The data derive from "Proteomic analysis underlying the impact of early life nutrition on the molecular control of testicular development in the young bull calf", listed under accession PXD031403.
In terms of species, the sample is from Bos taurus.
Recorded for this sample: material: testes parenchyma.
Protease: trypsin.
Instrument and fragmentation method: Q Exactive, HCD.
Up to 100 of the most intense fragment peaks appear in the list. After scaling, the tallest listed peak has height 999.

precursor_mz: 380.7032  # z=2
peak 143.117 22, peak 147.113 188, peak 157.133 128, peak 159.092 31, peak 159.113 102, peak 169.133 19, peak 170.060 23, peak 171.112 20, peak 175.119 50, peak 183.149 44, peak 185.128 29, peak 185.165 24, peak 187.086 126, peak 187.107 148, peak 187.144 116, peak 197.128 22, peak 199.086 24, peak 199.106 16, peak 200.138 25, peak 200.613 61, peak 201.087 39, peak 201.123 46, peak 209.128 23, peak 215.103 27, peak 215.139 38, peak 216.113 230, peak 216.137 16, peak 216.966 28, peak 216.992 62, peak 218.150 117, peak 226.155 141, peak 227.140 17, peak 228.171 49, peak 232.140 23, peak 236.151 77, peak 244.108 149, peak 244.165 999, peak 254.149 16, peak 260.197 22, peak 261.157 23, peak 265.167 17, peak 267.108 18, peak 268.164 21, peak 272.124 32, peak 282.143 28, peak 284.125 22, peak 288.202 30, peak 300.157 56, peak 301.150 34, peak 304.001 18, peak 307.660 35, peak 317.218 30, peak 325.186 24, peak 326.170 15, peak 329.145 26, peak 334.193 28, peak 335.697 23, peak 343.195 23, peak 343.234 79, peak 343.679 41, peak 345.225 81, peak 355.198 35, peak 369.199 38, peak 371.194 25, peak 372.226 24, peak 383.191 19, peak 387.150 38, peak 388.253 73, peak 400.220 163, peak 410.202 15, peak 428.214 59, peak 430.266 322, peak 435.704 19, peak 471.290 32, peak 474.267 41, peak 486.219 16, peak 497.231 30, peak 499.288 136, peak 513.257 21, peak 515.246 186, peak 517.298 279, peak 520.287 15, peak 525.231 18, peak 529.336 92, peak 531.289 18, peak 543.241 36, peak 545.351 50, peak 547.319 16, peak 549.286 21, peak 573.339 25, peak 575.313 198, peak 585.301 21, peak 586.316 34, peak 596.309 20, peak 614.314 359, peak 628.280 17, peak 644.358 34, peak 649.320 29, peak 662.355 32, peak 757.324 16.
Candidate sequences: {"GWEAVAK": "95%"}
Mods: none; Calculated monoisotopic mass: 759.3915 Da; Explained intensity: 20%; Backbone bonds with an ion: 5 of 6; Species: Bos taurus; Precursor neutral mass: 759.392 Da; Order not shown by the fragments: G1-W2
Marked peaks: y1 at 147.113; imm W at 159.092; y2-H2O at 200.138; y2-NH3 at 201.123; a2 at 216.113; y2 at 218.150; b2 at 244.108; y3 at 317.218; y6-NH3^2 at 343.679; y4 at 388.253; y5-H2O at 499.288; y5 at 517.298
Likely also present: VKGDVDVSVPK, 3+, precursor 381.55. Ions: b2 at 228.171; y2 at 244.165; y3 at 343.234; b4 at 400.220; y4 at 430.266; y5 at 529.336; b6 at 614.314; y6 at 644.358